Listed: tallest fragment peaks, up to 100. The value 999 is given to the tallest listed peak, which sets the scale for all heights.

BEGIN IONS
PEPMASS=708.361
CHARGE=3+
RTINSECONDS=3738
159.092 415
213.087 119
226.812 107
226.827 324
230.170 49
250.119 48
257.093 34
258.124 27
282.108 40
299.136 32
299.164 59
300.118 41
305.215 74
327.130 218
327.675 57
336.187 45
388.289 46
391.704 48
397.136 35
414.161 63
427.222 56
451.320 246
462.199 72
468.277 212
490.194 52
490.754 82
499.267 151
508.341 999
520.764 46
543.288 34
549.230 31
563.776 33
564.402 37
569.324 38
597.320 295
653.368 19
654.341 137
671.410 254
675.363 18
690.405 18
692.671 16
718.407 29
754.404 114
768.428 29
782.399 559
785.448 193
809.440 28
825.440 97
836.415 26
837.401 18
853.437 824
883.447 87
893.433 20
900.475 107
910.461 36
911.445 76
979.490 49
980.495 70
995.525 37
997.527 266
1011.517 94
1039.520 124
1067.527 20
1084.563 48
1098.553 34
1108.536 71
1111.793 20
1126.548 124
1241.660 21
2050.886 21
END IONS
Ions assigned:
451.320,y1 +K[+304.2071]
508.341,y2 +G
671.410,y3 +Y
785.448,y4 +N
900.475,y5 +D
997.527,y6 +P
499.267,y6++
1084.563,y7 +S
468.277,b1 +[+304.2071]-Y
597.320,b2 +E
654.341,b3 +G
782.399,b4 +Q
853.437,b5 +A
1039.520,b6 +W
1126.548,b7 +S
768.428,y4-NH3
883.447,y5-NH3
980.495,y6-NH3
490.754,y6-NH3++
1067.527,y7-NH3
836.415,b5-NH3
1108.536,b7-H2O
569.324,a2
754.404,a4
825.440,a5
1011.517,a6
1098.553,a7
213.087,int(PD)
258.124,int(AW)
282.108,int(SPD-H2O)
300.118,int(SPD)
327.130,int(PDN)
414.161,int(SPDN)
490.194,int(PDNY)
159.092,immonium W
305.215,intact tag
Peptide call: [+304.2071]-YEGQAWSPDNYGK[+304.2071] - almost certain
Mods: a TMTpro tag on the N-terminus and a TMTpro tag on K13
Elemental formula: C84[13C]14H141N19[15N]4O29
Monoisotopic mass: 2122.0617 Da
Intensity explained: 80%
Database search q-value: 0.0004
From protein: Penicillin-binding protein 1B (mrcB, Q6MI27)
Position in protein: 535-547
Taxon: Bdellovibrio bacteriovorus

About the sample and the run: Sample species: Bdellovibrio bacteriovorus HD100. Conditions of this sample: strain: HD100 and K-12 MG1655; material: cell pellet; genotype: wild type; medium: Ca/HEPES buffer. Cleavage enzyme: trypsin. The instrument used was Orbitrap Fusion Lumos.